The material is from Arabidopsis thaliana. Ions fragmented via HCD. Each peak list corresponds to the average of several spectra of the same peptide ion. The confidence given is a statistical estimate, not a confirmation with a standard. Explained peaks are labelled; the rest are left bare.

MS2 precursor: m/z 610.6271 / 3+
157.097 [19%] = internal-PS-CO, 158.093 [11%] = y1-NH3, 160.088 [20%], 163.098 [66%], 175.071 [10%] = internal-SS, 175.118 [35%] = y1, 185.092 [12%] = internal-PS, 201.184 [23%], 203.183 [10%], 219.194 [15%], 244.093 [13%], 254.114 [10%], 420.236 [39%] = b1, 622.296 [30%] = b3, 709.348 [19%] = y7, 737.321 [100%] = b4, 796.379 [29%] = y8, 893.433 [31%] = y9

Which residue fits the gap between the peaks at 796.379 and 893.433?
Gap: 97.054 | Match: proline (P) | Residue mass: 97.053

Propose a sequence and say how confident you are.
[iTRAQ8plex]-DSDDVTPSSSSSSVR
Confidence: firm